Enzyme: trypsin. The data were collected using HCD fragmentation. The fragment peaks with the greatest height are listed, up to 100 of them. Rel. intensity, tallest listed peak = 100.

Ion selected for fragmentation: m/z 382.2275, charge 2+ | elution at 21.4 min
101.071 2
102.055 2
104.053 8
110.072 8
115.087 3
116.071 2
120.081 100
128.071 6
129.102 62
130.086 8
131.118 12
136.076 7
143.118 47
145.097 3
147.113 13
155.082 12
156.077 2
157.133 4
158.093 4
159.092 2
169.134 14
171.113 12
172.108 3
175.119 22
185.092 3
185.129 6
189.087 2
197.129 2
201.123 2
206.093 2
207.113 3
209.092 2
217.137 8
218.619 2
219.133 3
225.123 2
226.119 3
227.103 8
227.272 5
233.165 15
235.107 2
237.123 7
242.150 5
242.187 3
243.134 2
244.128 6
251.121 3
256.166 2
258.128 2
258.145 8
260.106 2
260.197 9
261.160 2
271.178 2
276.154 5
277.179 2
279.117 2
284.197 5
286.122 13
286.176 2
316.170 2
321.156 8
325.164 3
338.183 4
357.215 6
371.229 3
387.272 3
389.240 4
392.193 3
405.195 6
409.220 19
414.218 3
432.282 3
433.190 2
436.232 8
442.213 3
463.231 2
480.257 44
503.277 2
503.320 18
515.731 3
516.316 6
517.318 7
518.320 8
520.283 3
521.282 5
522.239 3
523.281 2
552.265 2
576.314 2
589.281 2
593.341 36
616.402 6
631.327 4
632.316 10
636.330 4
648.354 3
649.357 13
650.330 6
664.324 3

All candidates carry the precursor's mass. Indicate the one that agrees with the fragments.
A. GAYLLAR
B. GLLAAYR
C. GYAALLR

The answer is B. Matched b and y ions stand at 1 for A, 7 for B and 1 for C.

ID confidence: confident
Ion assignments:
immonium Y	136.076
a2	143.118
y1-17	158.093
b2	171.113
y1	175.119
int LAA	256.166
b3	284.197
y2-17	321.156
y2	338.183
y3-17	392.193
y3	409.220
y4-17	463.231
y4	480.257
y5-17	576.314
y5	593.341